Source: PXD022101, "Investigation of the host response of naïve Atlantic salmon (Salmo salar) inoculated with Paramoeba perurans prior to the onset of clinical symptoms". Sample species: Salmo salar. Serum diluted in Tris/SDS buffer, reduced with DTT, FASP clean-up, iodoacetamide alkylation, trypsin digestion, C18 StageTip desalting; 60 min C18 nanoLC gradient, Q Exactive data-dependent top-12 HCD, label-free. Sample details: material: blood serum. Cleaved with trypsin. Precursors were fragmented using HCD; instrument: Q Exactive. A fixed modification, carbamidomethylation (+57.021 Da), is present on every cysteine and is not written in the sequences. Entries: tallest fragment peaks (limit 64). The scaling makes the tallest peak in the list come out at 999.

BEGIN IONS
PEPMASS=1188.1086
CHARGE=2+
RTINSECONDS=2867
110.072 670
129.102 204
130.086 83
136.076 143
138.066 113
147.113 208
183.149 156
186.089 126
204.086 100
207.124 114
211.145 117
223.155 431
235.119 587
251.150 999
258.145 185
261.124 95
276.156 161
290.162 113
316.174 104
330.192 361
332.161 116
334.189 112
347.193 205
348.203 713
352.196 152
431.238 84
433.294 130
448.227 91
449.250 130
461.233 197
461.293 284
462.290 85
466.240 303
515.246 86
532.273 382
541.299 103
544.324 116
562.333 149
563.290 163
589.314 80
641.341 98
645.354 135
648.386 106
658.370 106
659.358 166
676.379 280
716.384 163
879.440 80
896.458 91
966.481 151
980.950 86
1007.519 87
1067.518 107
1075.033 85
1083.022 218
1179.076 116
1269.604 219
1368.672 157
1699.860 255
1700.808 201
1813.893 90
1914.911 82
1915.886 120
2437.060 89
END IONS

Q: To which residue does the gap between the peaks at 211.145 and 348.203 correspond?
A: They sit 137.058 apart, and that matches histidine (H) (residue mass 137.059).

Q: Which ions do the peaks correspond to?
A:
ion	m/z
y(1)	147.11
y(2)	276.16
y(3)	347.19
y(4)	461.23
y(5)	532.27
y(6)	645.35
y(7)	716.38
y(8)	879.44
y(9)	966.48
y(10)	1067.52
y(12)	1269.60
y(13)	1368.67
y(16)	1699.86
y(17)	1813.89
y(18)	1914.91
y(20)++	1083.02
b(2)	211.15
b(3)	348.20
b(4)	461.29
b(5)	562.33
b(6)	676.38
b(9)	1007.52
b(11)++	589.31
y(1)-H2O	129.10
y(1)-NH3	130.09
y(2)-H2O	258.15
y(5)-NH3	515.25
b(3)-H2O	330.19
b(5)-H2O	544.32
b(6)-H2O	658.37
b(6)-NH3	659.36
a(2)	183.15
a(4)	433.29
internal PH-CO	207.12
internal HL-CO	223.16
internal PH	235.12
internal HL	251.15
internal PY	261.12
internal PYA	332.16
internal HLT-H2O	334.19
internal HLT	352.20
internal PHLT	449.25
internal HLTN	466.24
internal PHLTN	563.29
immonium H	110.07
immonium Y	136.08

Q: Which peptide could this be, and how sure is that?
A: LPHLTNPYAVAMTSYALANAEK
ID confidence: 99%

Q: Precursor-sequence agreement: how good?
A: Calculated m/z 1188.1068 implies an error of +1.5 ppm.

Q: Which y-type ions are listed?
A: y1, y2, y3, y4, y5, y6, y7, y8, y9, y10, y12, y13, y16, y17, y18 and y20.

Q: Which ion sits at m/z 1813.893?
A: m/z 1813.893 is y(17): the last 17 residues (NPYAVAMTSYALANAEK), charge 1+.

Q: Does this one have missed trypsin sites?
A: Count: 0.